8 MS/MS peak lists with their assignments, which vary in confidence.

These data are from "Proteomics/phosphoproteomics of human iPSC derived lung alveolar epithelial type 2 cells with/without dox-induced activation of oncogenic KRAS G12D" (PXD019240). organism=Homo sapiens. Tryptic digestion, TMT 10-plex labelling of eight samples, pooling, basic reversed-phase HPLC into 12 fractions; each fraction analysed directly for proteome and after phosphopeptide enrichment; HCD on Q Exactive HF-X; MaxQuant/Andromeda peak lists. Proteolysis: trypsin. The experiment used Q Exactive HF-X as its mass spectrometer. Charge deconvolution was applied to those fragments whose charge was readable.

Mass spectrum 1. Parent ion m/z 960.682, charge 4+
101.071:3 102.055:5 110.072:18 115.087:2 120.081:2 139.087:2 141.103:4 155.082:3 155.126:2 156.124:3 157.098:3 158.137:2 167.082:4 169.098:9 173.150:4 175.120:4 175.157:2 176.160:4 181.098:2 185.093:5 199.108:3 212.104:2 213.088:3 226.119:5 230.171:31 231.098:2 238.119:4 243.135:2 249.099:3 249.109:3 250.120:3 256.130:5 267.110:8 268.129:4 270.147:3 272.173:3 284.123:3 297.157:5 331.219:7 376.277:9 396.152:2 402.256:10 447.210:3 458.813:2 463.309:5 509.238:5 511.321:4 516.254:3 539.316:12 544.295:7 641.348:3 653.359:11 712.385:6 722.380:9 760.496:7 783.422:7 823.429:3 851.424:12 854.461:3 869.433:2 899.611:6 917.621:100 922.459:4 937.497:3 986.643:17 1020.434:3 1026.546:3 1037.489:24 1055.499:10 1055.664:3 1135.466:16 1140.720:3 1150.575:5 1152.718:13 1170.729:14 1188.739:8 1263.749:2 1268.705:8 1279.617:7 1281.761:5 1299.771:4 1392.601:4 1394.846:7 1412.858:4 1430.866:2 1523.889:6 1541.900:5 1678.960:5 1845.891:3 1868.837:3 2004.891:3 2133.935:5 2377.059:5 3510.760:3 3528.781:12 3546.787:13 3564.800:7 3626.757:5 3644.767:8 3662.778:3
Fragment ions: 376.277 -> y1, 463.309 -> y2, 917.621 -> y4, 1268.705 -> y7, 331.219 -> b1, 402.256 -> b2, 539.316 -> b3, 653.359 -> b4, 1020.434 -> b7, 1135.466 -> b8, 899.611 -> y4-H2O, 986.643 -> y5-H3PO4, 1170.729 -> y7-H3PO4, 1299.771 -> y8-H3PO4, 1412.858 -> y9-H3PO4, 1541.900 -> y10-H3PO4, 1678.960 -> y11-H3PO4, 722.380 -> b5-H3PO4, 851.424 -> b6-H3PO4, 922.459 -> b7-H3PO4, 1037.489 -> b8-H3PO4, 1150.575 -> b9-H3PO4, 1279.617 -> b10-H3PO4, 511.321 -> a3, 157.098 -> PS-CO internal, 167.082 -> PS-H2O internal, 185.093 -> PS internal, 243.135 -> LE internal, 249.099 -> EH-H2O internal, 267.110 -> EH internal, 396.152 -> EHE internal, 509.238 -> EHEL internal, 102.055 -> imm. E, 110.072 -> imm. H, 120.081 -> imm. F, 230.171 -> whole tag
Proposed sequence: (+229.16)-TAHNS(+79.97)EADLEES(+79.97)FNEHELEPSS(+79.97)PK(+229.16)SK(+229.16) (0.98)
Mods: a TMT 6/10/11-plex tag on the N-terminus, phosphorylation on S5, phosphorylation on S12, phosphorylation on S22, a TMT 6/10/11-plex tag on K24 and a TMT 6/10/11-plex tag on K26
Elemental formula: C146[13C]12H249N37[15N]3O64P3
Protein: PHD finger protein 6 (PHF6, Q8IWS0)
Measured neutral mass: 3838.699 Da

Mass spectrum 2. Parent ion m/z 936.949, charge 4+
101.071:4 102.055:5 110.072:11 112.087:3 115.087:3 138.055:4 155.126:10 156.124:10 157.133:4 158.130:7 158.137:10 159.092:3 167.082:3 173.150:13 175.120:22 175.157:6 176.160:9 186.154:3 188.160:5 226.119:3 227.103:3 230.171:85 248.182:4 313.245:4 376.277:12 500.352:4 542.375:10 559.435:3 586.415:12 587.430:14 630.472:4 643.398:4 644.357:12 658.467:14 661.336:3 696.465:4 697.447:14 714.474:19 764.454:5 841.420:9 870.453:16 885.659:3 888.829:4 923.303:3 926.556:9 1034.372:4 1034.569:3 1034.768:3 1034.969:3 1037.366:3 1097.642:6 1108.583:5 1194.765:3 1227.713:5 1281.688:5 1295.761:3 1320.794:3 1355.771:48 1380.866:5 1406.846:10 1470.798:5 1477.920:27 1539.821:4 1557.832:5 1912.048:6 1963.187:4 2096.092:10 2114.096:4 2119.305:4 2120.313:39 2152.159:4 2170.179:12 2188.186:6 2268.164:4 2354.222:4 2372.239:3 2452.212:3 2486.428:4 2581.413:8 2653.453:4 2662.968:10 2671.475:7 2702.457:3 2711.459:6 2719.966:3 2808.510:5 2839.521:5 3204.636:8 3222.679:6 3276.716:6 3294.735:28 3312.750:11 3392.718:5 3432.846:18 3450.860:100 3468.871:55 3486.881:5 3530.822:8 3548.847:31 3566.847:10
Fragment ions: 175.120 -> y1, 644.357 -> y6, 870.453 -> y8, 1227.713 -> y9, 1355.771 -> y11, 1470.798 -> y12, 1557.832 -> y13, 2268.164 -> y17, 587.430 -> b1, 658.467 -> b2, 1539.821 -> y13-H2O, 2170.179 -> y17-H3PO4, 2452.212 -> y19-H3PO4, 1097.642 -> b7-H3PO4, 559.435 -> a1, 630.472 -> a2, 102.055 -> imm. E, 112.087 -> imm. R-NH3, 230.171 -> whole tag
Proposed sequence: (+229.16)-K(+229.16)APS(+79.97)ASDS(+79.97)DS(+79.97)K(+229.16)ADSDGAK(+229.16)PEPVAMAR (0.35) / (+229.16)-K(+229.16)APSAS(+79.97)DS(+79.97)DS(+79.97)K(+229.16)ADSDGAK(+229.16)PEPVAMAR (0.20) / (+229.16)-K(+229.16)APS(+79.97)ASDS(+79.97)DSK(+229.16)ADS(+79.97)DGAK(+229.16)PEPVAMAR (0.10) / (+229.16)-K(+229.16)APS(+79.97)AS(+79.97)DSDS(+79.97)K(+229.16)ADSDGAK(+229.16)PEPVAMAR (0.05)
The site of the modification is ambiguous.
Measured neutral mass: 3743.767 Da

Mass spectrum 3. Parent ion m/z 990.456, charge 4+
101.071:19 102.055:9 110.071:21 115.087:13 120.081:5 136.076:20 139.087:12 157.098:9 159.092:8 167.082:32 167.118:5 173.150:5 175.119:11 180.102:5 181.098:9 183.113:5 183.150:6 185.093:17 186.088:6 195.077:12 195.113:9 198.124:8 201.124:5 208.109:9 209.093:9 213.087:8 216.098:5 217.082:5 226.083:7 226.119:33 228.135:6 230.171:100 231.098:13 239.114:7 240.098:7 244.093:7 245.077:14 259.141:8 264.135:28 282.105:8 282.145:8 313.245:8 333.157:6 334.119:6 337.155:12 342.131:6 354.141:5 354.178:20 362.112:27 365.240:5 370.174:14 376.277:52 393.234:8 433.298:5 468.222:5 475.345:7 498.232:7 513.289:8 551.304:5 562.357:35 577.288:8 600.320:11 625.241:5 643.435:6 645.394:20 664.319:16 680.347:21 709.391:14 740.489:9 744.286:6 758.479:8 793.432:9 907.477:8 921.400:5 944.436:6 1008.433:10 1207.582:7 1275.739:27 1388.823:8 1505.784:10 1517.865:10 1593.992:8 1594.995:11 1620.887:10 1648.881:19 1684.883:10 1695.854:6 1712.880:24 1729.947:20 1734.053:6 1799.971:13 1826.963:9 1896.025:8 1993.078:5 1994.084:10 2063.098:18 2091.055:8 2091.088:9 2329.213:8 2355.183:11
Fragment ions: 175.119 -> y1, 1275.739 -> y9, 1388.823 -> y10, 1517.865 -> y11, 1729.947 -> y13, 2091.055 -> y16, 577.288 -> b3, 664.319 -> b4, 921.400 -> b6, 1008.433 -> b7, 1896.025 -> y15-H3PO4, 1993.078 -> y16-H3PO4, 513.289 -> b3-CH4SO, 600.320 -> b4-CH4SO, 944.436 -> b7-CH4SO, 101.071 -> imm. Q, 102.055 -> imm. E, 136.076 -> imm. Y, 230.171 -> whole tag, 1994.084 -> y16-H3PO4 iso1
Proposed sequence: (+229.16)-M(+15.99)AESPC(+57.02)SPSGQQPPS(+79.97)PPS(+79.97)PDELPANVK(+229.16)QAYR at M+2 (0.70) / (+229.16)-M(+15.99)AESPC(+57.02)SPS(+79.97)GQQPPSPPS(+79.97)PDELPANVK(+229.16)QAYR at M+2 (0.10)
The site of the modification is ambiguous.
Protein: Protein scribble homolog (SCRIB, Q14160)
Measured neutral mass: 3957.795 Da (M+2 peak)

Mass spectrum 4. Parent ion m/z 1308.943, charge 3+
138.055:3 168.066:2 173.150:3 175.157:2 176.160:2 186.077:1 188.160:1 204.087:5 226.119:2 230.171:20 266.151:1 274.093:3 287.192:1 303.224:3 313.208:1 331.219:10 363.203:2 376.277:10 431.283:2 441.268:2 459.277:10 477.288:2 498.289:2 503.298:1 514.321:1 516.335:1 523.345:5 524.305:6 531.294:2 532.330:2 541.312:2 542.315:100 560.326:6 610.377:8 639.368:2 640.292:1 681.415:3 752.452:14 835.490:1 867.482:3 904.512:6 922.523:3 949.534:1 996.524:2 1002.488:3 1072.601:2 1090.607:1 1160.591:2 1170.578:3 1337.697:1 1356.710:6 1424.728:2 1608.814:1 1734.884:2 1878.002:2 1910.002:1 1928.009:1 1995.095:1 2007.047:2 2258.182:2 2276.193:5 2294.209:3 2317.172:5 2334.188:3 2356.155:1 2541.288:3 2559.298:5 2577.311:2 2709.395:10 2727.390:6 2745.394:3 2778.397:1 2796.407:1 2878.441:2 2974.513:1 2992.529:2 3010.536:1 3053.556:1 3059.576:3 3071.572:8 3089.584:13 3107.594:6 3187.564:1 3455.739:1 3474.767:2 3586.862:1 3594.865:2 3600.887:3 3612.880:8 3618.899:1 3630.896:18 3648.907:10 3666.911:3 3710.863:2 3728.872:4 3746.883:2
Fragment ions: none
Proposed sequence: no reliable match
Measured neutral mass: 3923.807 Da

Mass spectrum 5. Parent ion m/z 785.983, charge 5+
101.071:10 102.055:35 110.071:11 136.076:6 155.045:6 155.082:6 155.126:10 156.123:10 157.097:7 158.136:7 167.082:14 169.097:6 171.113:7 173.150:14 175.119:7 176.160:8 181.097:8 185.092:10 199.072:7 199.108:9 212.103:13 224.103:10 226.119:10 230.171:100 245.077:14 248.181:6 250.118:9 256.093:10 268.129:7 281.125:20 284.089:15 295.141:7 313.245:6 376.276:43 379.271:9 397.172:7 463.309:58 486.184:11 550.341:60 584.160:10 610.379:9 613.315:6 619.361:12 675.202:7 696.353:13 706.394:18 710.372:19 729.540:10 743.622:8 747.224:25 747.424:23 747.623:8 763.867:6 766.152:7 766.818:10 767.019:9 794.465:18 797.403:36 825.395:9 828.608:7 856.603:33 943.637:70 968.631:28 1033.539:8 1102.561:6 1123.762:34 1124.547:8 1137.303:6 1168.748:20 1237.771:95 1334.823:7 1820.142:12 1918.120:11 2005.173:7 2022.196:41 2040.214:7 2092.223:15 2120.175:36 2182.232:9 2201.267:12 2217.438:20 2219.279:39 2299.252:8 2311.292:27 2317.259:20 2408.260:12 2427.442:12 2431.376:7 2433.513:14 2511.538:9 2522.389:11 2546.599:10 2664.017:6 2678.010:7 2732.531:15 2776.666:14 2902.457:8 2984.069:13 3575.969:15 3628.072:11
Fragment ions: 376.276 -> y1, 463.309 -> y2, 619.361 -> y8^2, 706.394 -> y10^2, 613.315 -> b9^2, 797.403 -> b13^2, 696.353 -> b11-H2O^2, 102.055 -> imm. E, 110.071 -> imm. H, 230.171 -> whole tag
Proposed sequence: (+229.16)-HEATSEEVLSPPSDSGGPDGSFTSSEGSSGK(+229.16)SK(+229.16) at M+1 (0.55)
Measured neutral mass: 3924.879 Da (M+1 peak)

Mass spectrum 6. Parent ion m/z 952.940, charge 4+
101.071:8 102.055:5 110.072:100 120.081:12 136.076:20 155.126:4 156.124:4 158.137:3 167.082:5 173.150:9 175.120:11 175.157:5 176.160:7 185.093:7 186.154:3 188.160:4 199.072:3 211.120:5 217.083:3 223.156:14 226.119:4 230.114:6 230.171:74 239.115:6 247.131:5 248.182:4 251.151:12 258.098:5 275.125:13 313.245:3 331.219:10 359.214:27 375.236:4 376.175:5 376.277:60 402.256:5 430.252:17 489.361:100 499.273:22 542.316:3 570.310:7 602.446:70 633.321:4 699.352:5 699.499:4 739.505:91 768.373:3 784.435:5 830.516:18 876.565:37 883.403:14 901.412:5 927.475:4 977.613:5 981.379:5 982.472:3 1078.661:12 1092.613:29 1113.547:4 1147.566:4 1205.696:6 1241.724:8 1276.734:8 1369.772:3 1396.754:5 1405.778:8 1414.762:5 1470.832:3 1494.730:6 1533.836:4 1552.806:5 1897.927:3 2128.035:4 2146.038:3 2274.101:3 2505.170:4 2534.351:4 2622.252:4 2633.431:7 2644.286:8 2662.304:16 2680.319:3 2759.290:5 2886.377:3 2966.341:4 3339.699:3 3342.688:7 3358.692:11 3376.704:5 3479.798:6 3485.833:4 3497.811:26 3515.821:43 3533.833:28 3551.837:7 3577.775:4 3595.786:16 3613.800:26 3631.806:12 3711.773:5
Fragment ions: 376.277 -> y1, 489.361 -> y2, 602.446 -> y3, 739.505 -> y4, 876.565 -> y5, 977.613 -> y6, 1078.661 -> y7, 1241.724 -> y8, 1369.772 -> y9, 1470.832 -> y10, 359.214 -> b1, 430.252 -> b2, 499.273 -> b3-H3PO4, 570.310 -> b4-H3PO4, 699.352 -> b5-H3PO4, 901.412 -> b7-H3PO4, 981.379 -> b7-H2O, 1414.762 -> b10-H3PO4, 1494.730 -> b10-H2O, 331.219 -> a1, 402.256 -> a2, 199.072 -> ES-H2O internal, 211.120 -> TH-CO internal, 217.083 -> ES internal, 223.156 -> HI-CO internal, 230.114 -> TQ internal, 239.115 -> TH internal, 247.131 -> HH-CO internal, 251.151 -> HI internal, 275.125 -> HH internal, 376.175 -> THH internal, 101.071 -> imm. Q, 102.055 -> imm. E, 110.072 -> imm. H, 120.081 -> imm. F, 136.076 -> imm. Y, 230.171 -> whole tag
Proposed sequence: (+229.16)-EAS(+79.97)AESDVGK(+229.16)S(+79.97)S(+79.97)ESEFTQYTTHHILK(+229.16) (0.35) / (+229.16)-EAS(+79.97)AESDVGK(+229.16)SS(+79.97)ES(+79.97)EFTQYTTHHILK(+229.16) (0.30) / (+229.16)-EAS(+79.97)AESDVGK(+229.16)S(+79.97)SES(+79.97)EFTQYTTHHILK(+229.16) (0.20)
The site of the modification is ambiguous.
Protein: Protein ITPRID2 (ITPRID2, P28290)
Measured neutral mass: 3807.731 Da

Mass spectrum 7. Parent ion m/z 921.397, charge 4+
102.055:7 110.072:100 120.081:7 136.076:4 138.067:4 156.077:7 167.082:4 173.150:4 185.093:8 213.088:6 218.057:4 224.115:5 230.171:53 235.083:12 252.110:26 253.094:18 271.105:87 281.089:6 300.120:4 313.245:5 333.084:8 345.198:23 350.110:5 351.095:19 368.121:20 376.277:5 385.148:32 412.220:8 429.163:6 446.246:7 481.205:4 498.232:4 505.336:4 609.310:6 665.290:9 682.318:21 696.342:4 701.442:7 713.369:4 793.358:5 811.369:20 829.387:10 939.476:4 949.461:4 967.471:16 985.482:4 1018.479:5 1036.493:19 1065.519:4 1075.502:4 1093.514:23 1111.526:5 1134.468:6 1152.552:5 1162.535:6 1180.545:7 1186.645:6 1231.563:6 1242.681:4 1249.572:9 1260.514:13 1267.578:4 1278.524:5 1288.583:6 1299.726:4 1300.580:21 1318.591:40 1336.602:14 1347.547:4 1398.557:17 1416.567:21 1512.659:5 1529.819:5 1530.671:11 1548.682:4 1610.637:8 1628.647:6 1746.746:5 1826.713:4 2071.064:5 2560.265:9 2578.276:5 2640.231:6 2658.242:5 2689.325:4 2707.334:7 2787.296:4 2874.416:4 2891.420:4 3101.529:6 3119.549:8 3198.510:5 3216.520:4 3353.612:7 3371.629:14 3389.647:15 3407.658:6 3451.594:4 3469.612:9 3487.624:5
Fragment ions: 271.105 -> y2, 385.148 -> y3, 498.232 -> y4, 682.318 -> y6, 829.387 -> y7, 1186.645 -> y8, 1299.726 -> y9, 1529.819 -> y11, 2071.064 -> y16, 345.198 -> b1, 446.246 -> b2, 609.310 -> b3, 696.342 -> b4, 811.369 -> b5, 967.471 -> b6, 1134.468 -> b7, 1278.524 -> b9, 253.094 -> y2-H2O, 368.121 -> y3-NH3, 481.205 -> y4-NH3, 665.290 -> y6-NH3, 793.358 -> b5-H2O, 949.461 -> b6-H2O, 1036.493 -> b7-H3PO4, 1093.514 -> b8-H3PO4, 1180.545 -> b9-H3PO4, 1260.514 -> b9-H2O, 1347.547 -> b10-H3PO4, 939.476 -> a6, 167.082 -> PS-H2O internal, 185.093 -> PS internal, 213.088 -> PD internal, 224.115 -> NH-CO internal, 252.110 -> NH internal, 300.120 -> PDS internal, 412.220 -> PSIN internal, 429.163 -> PDSE internal, 505.336 -> K(+229.16)F internal, 701.442 -> TELK(+229.16) internal, 102.055 -> imm. E, 110.072 -> imm. H, 120.081 -> imm. F, 136.076 -> imm. Y, 230.171 -> whole tag
Proposed sequence: (+229.16)-DTYSDRS(+79.97)GSS(+79.97)S(+79.97)PDSEITELK(+229.16)FPSINHD (0.55) / (+229.16)-DTYSDRSGS(+79.97)S(+79.97)S(+79.97)PDSEITELK(+229.16)FPSINHD (0.30) / (+229.16)-DTYSDRS(+79.97)GSSS(+79.97)PDS(+79.97)EITELK(+229.16)FPSINHD (0.05)
The site of the modification is ambiguous.
Protein: CTP synthase 1 (CTPS1, P17812)
Measured neutral mass: 3681.559 Da

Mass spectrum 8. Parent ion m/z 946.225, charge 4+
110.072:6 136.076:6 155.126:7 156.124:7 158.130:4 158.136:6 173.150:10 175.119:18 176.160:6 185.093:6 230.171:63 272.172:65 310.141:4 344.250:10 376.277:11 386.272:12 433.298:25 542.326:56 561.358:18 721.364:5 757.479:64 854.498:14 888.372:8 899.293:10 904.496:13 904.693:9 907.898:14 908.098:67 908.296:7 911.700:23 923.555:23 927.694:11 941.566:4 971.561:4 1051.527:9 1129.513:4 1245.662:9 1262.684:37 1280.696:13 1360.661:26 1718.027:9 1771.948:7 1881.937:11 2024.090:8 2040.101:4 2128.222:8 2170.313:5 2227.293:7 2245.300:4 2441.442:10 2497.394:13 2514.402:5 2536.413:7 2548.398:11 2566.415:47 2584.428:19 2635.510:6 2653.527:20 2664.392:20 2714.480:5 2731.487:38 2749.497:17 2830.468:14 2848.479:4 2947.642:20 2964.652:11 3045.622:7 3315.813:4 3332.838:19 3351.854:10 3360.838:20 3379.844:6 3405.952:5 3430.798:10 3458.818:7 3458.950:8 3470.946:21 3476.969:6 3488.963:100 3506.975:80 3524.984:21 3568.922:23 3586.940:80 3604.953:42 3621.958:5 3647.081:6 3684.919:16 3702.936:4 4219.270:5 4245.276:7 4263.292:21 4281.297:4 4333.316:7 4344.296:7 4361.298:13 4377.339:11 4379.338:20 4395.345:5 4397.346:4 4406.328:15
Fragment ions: 376.277 -> y1, 433.298 -> y2, 561.358 -> y3, 757.479 -> y5, 386.272 -> b1, 1051.527 -> b7, 1360.661 -> b10, 923.555 -> y7-H3PO4, 542.326 -> b3-H3PO4, 1262.684 -> b10-H3PO4, 721.364 -> b11-H2O^2, 1771.948 -> b15-H3PO4, 230.171 -> whole tag
Proposed sequence: (+229.16)-RSS(+79.97)PSARPPDVPGQQPQAAK(+229.16)S(+79.97)PS(+79.97)PVQGK(+229.16) (0.65) / (+229.16)-RS(+79.97)SPSARPPDVPGQQPQAAK(+229.16)S(+79.97)PS(+79.97)PVQGK(+229.16) (0.15)
The site of the modification is ambiguous.
Measured neutral mass: 3780.871 Da